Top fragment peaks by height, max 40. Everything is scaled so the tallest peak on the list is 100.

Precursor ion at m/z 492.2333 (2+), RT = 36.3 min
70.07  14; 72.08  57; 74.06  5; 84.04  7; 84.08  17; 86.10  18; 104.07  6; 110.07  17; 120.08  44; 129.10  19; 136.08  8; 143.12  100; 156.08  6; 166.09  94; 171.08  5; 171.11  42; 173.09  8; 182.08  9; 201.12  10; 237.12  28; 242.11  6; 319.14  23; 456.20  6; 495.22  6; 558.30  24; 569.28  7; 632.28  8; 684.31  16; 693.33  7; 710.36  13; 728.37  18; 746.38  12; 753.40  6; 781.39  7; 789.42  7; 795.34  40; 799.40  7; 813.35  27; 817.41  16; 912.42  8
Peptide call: AVEDLHHY (confident)
Modified residues: none
Theoretical neutral mass: 982.4508 Da
Share of listed intensity explained: 50%
Protein's organism: Homo sapiens
Measured neutral mass: 982.452 Da
Residues the ladder does not order: none
Peak annotations: 143.12 is a2, 72.08 is immonium V, 171.11 is b2, 795.34 is y6-H2O, 813.35 is y6, 319.14 is y2, 86.10 is immonium L/I, 110.07 is immonium H, 684.31 is y5, 182.08 is y1, 136.08 is immonium Y, 912.42 is y7, 569.28 is y4, 84.04 is immonium E-H2O, 495.22 is int. EDLH, 456.20 is y3

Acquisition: Species in the dataset: Homo sapiens and Human immunodeficiency virus 1. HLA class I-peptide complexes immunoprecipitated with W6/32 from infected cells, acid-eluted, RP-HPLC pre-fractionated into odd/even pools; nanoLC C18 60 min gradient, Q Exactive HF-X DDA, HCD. Sample conditions: strain: CD4.221-C*12:02; material: B lymphoblastoid cells; treatment: HIV-1 NL4-3 infection; genotype: virus wild type; time: 3 days post infection; extract: HLA class I peptides (W6/32 immunoprecipitation); fraction: odd fraction pool. Note that the peptides were measured with no protease digestion.